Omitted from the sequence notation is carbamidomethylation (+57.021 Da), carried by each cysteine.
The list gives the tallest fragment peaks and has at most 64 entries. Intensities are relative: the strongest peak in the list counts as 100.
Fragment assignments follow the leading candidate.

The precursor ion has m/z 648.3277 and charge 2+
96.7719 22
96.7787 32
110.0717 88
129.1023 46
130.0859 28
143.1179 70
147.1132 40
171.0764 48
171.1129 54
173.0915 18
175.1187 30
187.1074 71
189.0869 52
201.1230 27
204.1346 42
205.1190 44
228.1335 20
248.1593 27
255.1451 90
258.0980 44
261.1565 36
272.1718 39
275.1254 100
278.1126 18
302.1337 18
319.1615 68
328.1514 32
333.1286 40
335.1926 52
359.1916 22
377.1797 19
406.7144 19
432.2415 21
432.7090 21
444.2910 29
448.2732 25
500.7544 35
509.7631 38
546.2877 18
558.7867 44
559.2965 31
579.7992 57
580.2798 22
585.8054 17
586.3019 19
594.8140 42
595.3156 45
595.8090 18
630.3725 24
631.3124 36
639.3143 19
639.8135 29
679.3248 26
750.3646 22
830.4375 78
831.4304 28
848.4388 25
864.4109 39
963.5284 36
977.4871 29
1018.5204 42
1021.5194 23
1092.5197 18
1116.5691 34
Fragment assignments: 110.0717 immonium H, 129.1023 y1-H2O, 130.0859 y1-NH3, 147.1132 y1, 261.1565 y2, 275.1254 b2, 328.1514 b3-H2O, 579.7992 y10^2+, 639.8135 prec-NH3^2+, 679.3248 b6
Candidate peptides:
  HHAAYVT[+27.9949]NLNK (0.85)
Modifications: formylation on T7
Share of listed intensity explained: 21%
Backbone bonds with an ion: 5 of 10
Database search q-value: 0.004
Neutral mass: 1294.641 Da
Order not shown by the fragments: A3-V6, T7-L9

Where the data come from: The sample: organism: Synechococcus; treatment: cyanophage infection. Peptides were generated by digestion with trypsin. Instrument: Q Exactive (fragmentation by HCD).